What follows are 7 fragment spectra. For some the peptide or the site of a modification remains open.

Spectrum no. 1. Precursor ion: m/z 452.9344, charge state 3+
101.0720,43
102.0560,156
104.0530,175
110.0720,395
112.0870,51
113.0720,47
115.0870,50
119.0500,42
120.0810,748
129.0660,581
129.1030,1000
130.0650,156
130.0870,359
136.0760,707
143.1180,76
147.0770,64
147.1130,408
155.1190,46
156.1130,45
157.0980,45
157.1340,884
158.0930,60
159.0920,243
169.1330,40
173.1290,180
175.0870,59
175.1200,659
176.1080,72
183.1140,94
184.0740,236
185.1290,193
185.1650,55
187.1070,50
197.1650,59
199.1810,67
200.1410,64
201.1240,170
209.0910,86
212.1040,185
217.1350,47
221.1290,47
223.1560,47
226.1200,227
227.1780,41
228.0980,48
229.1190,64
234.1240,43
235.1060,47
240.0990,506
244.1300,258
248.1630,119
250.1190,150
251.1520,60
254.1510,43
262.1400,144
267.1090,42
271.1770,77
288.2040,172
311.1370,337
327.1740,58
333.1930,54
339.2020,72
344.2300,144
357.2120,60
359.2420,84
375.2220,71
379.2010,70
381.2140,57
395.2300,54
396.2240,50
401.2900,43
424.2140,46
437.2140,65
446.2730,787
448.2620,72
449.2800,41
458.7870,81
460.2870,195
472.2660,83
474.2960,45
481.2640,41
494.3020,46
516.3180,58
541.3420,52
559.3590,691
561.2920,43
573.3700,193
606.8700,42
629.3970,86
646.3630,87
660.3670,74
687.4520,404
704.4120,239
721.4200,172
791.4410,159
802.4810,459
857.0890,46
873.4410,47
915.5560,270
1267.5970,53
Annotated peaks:
ion	m/z
y1+	175.1200
y2+	288.2040
y3+	359.2420
y4+	446.2730
y5+	559.3590
y6+	687.4520
y6++	344.2300
y7+	802.4810
y8+	915.5560
y1-NH3+	158.0930
y2-NH3+	271.1770
y5-H2O+	541.3420
y8-H2O++	449.2800
b2-H2O+	240.0990
b3-H2O+	311.1370
a1+	102.0560
int(LDK)	357.2120
immonium Q	101.0720
immonium R-NH3	112.0870
Proposed sequence: EQAILDKLSAIR - 99%
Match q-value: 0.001 | Measured neutral mass: 1355.781 Da | Stretches of unproven order: E1-I4

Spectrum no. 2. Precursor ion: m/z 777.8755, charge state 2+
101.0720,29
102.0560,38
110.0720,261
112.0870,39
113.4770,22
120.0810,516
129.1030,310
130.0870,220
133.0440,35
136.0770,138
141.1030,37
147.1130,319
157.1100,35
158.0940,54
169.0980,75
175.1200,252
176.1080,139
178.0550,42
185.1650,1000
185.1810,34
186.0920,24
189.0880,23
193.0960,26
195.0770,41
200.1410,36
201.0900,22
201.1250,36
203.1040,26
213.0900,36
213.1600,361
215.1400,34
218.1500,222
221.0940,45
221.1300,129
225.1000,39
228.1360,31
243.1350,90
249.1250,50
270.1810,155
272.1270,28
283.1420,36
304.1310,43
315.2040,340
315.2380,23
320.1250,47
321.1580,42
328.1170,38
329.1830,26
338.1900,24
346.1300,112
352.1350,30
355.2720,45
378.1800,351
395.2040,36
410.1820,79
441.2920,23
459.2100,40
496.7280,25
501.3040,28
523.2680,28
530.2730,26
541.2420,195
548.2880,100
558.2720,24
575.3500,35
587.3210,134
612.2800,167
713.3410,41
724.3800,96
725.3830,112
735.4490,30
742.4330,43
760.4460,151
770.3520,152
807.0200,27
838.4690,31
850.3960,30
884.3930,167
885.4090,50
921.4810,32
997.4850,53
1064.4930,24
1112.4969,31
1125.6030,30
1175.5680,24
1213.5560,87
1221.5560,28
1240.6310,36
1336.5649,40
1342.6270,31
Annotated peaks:
ion	m/z
y1+	147.1130
y2+	218.1500
y3+	378.1800
y4+	541.2420
y5+	612.2800
y7+	770.3520
y8+	884.3930
y9+	997.4850
y10+	1112.4969
y11+	1213.5560
b2+	213.1600
b5+	558.2720
y1-H2O+	129.1030
y1-NH3+	130.0870
y2-H2O+	200.1410
y2-NH3+	201.1250
a2+	185.1650
int(IE-CO)	215.1400
int(LN)	228.1360
int(IE)	243.1350
int(IETD)	459.2100
immonium E	102.0560
immonium C(cam)	133.0440
immonium Y	136.0770
Proposed sequence: VIETDLNGTAYC[Carbamidomethyl]AK - 99%
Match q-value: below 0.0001 | Measured neutral mass: 1553.736 Da | Stretches of unproven order: V1-I2, G8-T9

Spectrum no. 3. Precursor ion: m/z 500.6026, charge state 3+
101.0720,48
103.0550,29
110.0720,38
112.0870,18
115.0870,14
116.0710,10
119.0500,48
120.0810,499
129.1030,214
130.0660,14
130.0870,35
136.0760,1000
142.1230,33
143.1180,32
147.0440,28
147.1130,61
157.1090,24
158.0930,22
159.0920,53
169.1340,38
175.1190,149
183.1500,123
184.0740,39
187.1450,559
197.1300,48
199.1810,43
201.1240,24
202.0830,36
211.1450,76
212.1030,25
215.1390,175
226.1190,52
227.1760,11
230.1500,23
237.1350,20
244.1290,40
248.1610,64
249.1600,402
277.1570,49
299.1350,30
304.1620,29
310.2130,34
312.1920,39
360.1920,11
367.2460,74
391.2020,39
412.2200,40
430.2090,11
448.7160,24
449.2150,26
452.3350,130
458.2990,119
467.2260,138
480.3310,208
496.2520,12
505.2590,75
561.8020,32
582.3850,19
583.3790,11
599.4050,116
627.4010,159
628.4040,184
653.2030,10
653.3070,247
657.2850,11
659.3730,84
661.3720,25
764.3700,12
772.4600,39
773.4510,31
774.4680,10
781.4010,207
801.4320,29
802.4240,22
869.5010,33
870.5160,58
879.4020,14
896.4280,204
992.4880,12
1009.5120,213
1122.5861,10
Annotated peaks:
ion	m/z
y1+	175.1190
y2+	304.1620
y3+	467.2260
y4+	653.3070
y5+	781.4010
y5++	391.2020
y6+	896.4280
y6++	448.7160
y7+	1009.5120
y7++	505.2590
y8+	1122.5861
y8++	561.8020
b2+	277.1570
y1-H2O+	157.1090
y1-NH3+	158.0930
y3-H2O+	449.2150
y5-NH3+	764.3700
y6-NH3+	879.4020
y7-NH3+	992.4880
y7-H2O++	496.2520
b3-H2O+	360.1920
a2+	249.1600
int(LT-CO)	187.1450
int(LT-H2O)	197.1300
int(IL-CO)	199.1810
int(LT)	215.1390
int(IL)	227.1760
int(DK)	244.1290
int(DKW)	430.2090
immonium R-NH3	112.0870
immonium Y	136.0760
immonium W	159.0920
Proposed sequence: YLTILDKWYER - 99%
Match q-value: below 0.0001 | Measured neutral mass: 1498.786 Da | Stretches of unproven order: Y1-L2

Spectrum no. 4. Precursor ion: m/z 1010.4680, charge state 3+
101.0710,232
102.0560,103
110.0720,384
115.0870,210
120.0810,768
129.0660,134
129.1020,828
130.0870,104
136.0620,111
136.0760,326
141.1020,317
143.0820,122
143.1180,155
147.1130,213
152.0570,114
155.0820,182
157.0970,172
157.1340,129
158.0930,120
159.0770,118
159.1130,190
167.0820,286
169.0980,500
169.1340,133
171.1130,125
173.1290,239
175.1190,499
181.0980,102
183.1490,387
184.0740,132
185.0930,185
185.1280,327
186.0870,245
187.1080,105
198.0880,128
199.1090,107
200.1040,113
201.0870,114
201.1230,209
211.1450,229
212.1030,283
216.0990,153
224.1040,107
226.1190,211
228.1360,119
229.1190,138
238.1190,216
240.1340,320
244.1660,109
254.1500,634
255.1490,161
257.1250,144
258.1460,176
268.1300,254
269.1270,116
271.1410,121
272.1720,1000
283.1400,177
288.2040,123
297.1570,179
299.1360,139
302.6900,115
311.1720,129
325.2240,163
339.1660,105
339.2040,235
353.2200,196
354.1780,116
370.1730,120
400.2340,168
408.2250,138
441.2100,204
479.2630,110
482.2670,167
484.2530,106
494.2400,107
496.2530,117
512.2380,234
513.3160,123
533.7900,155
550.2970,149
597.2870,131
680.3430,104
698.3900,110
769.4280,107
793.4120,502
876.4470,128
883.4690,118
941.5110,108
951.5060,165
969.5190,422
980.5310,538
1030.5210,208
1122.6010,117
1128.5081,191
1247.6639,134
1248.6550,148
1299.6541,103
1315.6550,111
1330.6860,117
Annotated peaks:
ion	m/z
y1+	147.1130
y4+	482.2670
y5+	597.2870
y7+	793.4120
y10+	1128.5081
b9+	969.5190
b10++	533.7900
y1-H2O+	129.1020
y1-NH3+	130.0870
y8-H3PO4+	876.4470
y10-H3PO4+	1030.5210
b3-H2O++	141.1020
b9-H2O+	951.5060
immonium Q	101.0710
immonium E	102.0560
immonium H	110.0720
immonium F	120.0810
Proposed sequence: KLGHSEFGLPIQSAAPST[Phospho]PGT[Phospho]PVDSTFK - 30% or KLGHSEFGLPIQSAAPS[Phospho]TPGT[Phospho]PVDSTFK - 30% or KLGHSEFGLPIQS[Phospho]AAPSTPGT[Phospho]PVDSTFK - 25% or another sequence or form - 15%
Localization is not certain.
Measured neutral mass: 3028.382 Da

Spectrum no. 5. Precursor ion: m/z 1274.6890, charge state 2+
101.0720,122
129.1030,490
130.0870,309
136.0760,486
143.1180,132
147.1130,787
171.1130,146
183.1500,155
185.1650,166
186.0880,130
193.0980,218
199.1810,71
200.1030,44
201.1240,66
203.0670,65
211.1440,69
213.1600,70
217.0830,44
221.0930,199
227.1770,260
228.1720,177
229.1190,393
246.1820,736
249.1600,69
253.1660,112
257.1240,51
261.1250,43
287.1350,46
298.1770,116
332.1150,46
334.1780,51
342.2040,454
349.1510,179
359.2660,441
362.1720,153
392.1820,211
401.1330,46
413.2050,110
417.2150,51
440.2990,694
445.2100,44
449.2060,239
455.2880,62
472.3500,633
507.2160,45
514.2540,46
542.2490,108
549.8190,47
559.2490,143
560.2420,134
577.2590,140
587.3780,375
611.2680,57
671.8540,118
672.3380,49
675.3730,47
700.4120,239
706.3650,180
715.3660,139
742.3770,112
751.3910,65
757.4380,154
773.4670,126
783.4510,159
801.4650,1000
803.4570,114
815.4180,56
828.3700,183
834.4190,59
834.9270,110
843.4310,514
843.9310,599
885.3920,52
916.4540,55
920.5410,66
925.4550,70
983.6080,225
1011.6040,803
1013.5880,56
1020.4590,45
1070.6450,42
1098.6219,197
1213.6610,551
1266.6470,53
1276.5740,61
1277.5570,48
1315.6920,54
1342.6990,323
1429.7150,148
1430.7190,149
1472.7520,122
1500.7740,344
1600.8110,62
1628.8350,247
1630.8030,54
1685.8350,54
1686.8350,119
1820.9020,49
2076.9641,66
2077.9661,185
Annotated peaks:
ion	m/z
y1+	147.1130
y2+	246.1820
y3+	359.2660
y4+	472.3500
y5+	587.3780
y8+	920.5410
b2+	171.1130
b4+	440.2990
b6+	700.4120
b7+	801.4650
b9+	1011.6040
b10+	1098.6219
b11+	1213.6610
b12+	1342.6990
b12++	671.8540
b13++	715.3660
b14+	1500.7740
b15+	1628.8350
b16+	1685.8350
b16++	843.4310
y1-H2O+	129.1030
y1-NH3+	130.0870
y2-H2O+	228.1720
b7-H2O+	783.4510
b13-H2O++	706.3650
b14-NH3++	742.3770
b16-H2O++	834.4190
b17-NH3++	916.4540
a2+	143.1180
a7+	773.4670
a9+	983.6080
int(PI-CO)	183.1500
int(VL-CO)	185.1650
int(QG)	186.0880
int(GY-CO)	193.0980
int(LL-CO)	199.1810
int(AQ)	200.1030
int(IS)	201.1240
int(SD)	203.0670
int(PI)	211.1440
int(VL)	213.1600
int(ES)	217.0830
int(GY)	221.0930
int(LL)	227.1770
int(ID)	229.1190
int(AQG)	257.1240
int(PY)	261.1250
int(SAQ)	287.1350
int(PIS)	298.1770
int(GYI)	334.1780
int(IDL)	342.2040
int(QGY)	349.1510
int(PYT)	362.1720
int(YID)	392.1820
int(PISD)	413.2050
int(GYID)	449.2060
int(IDLL)	455.2880
int(PISDE)	542.2490
immonium Q	101.0720
immonium Y	136.0760
b16-H2O++ isotope	834.9270
b16++ isotope	843.9310
Proposed sequence: AVLRPYTPISDESAQGYIDLLVK - 99%
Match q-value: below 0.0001 | Measured neutral mass: 2547.363 Da | Stretches of unproven order: A1-V2, L3-R4, P5-Y6, P8-I9, Y17-I18

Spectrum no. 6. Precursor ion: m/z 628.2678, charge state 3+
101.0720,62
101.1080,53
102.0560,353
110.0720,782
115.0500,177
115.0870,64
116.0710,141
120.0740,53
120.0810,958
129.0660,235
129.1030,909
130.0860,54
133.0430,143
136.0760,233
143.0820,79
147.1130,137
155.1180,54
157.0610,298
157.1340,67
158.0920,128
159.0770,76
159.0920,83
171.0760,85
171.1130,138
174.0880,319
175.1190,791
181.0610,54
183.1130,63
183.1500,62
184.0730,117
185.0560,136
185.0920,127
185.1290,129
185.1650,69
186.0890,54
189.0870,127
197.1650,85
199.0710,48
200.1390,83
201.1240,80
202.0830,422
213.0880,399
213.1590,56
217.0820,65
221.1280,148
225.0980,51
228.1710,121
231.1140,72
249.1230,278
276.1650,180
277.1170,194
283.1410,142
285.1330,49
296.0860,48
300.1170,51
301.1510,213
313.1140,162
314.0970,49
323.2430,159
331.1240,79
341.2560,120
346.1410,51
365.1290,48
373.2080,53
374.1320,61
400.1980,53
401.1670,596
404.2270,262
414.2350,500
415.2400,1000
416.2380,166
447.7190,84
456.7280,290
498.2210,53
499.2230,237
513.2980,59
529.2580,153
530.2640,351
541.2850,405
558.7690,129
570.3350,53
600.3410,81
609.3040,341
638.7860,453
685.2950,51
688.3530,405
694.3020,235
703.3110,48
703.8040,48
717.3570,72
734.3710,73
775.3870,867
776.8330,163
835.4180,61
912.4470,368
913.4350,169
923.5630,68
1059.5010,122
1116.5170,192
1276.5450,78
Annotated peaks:
ion	m/z
y1+	175.1190
y2+	276.1650
y3+	404.2270
y4+	541.2850
y5+	688.3530
y6+	775.3870
y7+	912.4470
y7++	456.7280
y8+	1059.5010
y8++	530.2640
y9+	1116.5170
y9++	558.7690
y10+	1276.5450
y10++	638.7860
y11++	703.3110
y12++	776.8330
b2+	202.0830
b3+	331.1240
y1-NH3+	158.0920
y7-H2O++	447.7190
y11-H2O++	694.3020
b2-H2O+	184.0730
b2-NH3+	185.0560
b3-H2O+	313.1140
b3-NH3+	314.0970
a2+	174.0880
int(SE-CO)	189.0870
int(SE-H2O)	199.0710
int(SE)	217.0820
int(HS)	225.0980
int(EF-CO)	249.1230
int(EF)	277.1170
int(FH)	285.1330
int(C[Carbamidomethyl]GF)	365.1290
immonium Q	101.0720
immonium E	102.0560
immonium H	110.0720
immonium F	120.0810
immonium C(cam)	133.0430
Proposed sequence: NSEFEC[Carbamidomethyl]GFHSFHQTR - 99%
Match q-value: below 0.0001 | Measured neutral mass: 1881.782 Da | Stretches of unproven order: N1-S2

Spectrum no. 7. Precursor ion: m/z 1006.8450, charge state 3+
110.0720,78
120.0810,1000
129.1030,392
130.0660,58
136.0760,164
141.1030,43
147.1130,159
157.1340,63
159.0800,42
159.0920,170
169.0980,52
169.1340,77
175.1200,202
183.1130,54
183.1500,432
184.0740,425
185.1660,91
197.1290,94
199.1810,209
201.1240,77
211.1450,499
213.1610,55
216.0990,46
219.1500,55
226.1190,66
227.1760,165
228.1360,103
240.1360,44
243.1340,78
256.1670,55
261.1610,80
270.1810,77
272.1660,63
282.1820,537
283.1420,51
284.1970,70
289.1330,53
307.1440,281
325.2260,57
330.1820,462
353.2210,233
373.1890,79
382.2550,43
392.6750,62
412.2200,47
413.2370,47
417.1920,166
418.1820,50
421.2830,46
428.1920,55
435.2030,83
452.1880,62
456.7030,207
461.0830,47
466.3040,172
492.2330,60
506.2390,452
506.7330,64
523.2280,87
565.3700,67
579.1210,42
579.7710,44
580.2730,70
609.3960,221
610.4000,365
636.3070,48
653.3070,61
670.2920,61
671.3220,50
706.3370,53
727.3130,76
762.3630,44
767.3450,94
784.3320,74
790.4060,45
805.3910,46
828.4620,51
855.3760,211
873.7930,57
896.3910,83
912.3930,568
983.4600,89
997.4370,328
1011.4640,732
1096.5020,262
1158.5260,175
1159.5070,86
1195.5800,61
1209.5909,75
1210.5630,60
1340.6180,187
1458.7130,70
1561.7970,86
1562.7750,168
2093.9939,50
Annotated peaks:
ion	m/z
y1+	147.1130
y2+	307.1440
y3+	435.2030
y4+	506.2390
y5+	653.3070
y6+	767.3450
y7+	896.3910
y8+	997.4370
y9+	1096.5020
y10+	1209.5909
y14+	1561.7970
b4+	452.1880
b5+	523.2280
b6+	670.2920
b7+	727.3130
b8+	784.3320
b8++	392.6750
b9+	855.3760
b9++	428.1920
b10+	912.3930
b10++	456.7030
b11+	1011.4640
b12+	1158.5260
b12++	579.7710
b13++	636.3070
y1-H2O+	129.1030
y2-H2O+	289.1330
y3-H2O+	417.1920
y3-NH3+	418.1820
b14-H2O+	1340.6180
b14-NH3++	671.3220
int(VP-CO)	169.1340
int(LS-H2O)	183.1130
int(PL-CO)	183.1500
int(LV-CO)	185.1660
int(VP)	197.1290
int(LS)	201.1240
int(PL)	211.1450
int(LV)	213.1610
int(AGV)	228.1360
int(LAA)	256.1670
int(FL)	261.1610
int(PLA)	282.1820
int(ALV)	284.1970
int(PLAAL)	466.3040
int(PLAALV)	565.3700
immonium H	110.0720
immonium F	120.0810
Proposed sequence: HGEQAFGGAGVFLSVPLAALVTENFAQC[Carbamidomethyl]K - 99%
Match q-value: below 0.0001 | Measured neutral mass: 3017.513 Da | Stretches of unproven order: H1-Q4, S14-V15, P16-A19

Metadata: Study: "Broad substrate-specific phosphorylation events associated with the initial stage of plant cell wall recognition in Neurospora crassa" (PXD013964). The analysed material came from Neurospora crassa. Peptides were generated by digestion with trypsin. Recorded on Q Exactive.